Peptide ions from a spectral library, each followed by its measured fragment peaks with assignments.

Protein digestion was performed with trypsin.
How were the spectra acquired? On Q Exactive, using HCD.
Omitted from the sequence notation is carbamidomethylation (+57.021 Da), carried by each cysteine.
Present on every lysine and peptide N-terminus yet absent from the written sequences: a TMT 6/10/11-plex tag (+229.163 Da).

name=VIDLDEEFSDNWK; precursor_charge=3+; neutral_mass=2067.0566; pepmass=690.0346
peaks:
102.057		44 <immonium E>
110.073		16
113.950		14
120.082		100 <immonium F>
136.078		21
150.603		14
159.094		21 <immonium W>
168.636		14
169.776		16
175.121		23
183.151		22
211.146		17
230.173		89 <intact tag>
235.110		17
237.773		16
303.181		61
329.241		33 <b1>
346.357		14
348.803		14
376.280		99 <y1>
467.739		15
529.323		24
557.356		41 <b3>
562.362		21 <y2>
601.344		18
620.354		18
642.407		29
656.886		25
676.407		19 <y3>
755.494		34
763.072		21
785.465		55 <b5>
914.510		40 <b6>
925.929		18
926.511		25
1043.554		37 <b7>
1155.636		20
1382.753		17
1548.516		16
1807.465		19
Conf.: 99%

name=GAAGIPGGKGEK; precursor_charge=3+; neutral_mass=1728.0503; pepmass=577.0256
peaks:
110.073		26
136.077		10
171.078		6
173.151		10
175.121		10
176.161		7
186.155		6
188.162		8
230.172		100 <intact tag>
248.183		17
287.194		18 <b1>
330.237		16 <a2>
358.232		19 <b2>
376.279		28 <y1>
401.275		6 <a3>
429.270		18 <b3>
486.292		60 <b4>
517.330		6 <y6^2>
556.328		30
562.327		7
562.345		9 <y3>
565.856		73 <y7^2>
571.382		35 <a5>
596.858		10
599.377		41 <b5>
605.353		12
686.416		7
750.458		9
755.426		14
785.978		20
786.477		59
901.534		7
972.578		13
973.578		27
975.586		22
1130.707		29 <y7>
1412.810		7
1414.816		11
1418.827		8
1420.822		7
Conf.: 90%